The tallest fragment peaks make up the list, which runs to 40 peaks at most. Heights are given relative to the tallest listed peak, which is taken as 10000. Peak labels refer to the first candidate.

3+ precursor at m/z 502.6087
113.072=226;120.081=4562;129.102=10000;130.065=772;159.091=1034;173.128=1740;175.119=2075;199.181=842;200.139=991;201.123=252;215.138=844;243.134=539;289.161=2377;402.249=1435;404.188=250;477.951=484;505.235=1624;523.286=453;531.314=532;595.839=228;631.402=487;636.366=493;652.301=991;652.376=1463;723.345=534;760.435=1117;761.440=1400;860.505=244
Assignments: 175.119 [y1]; 289.161 [y2]; 404.188 [y3]; 505.235 [y4]; 652.301 [y5]; 723.345 [y6]; 199.181 [a2]; 120.081 [imm. F]; 159.091 [imm. W]
Best match: LIKELWAFTDNR 0.99
Molecular formula: C70H108N18O19
Calculated monoisotopic mass: 1504.8038 Da
Mass error: +0.3 ppm
Intensity explained: 38%
Backbone bonds with an ion: 6 of 11
Neutral mass: 1504.804 Da

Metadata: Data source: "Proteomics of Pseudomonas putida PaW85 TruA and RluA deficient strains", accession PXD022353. The sample was prepared from Pseudomonas putida KT2440. Conditions of this sample: strain: PaW85 (KT2440 isogenic); material: whole cells; genotype: wild type; medium: M9 glucose + casamino acids; time: mid-log phase. The protein sample was treated with trypsin for digestion. Source instrument: LTQ Orbitrap XL.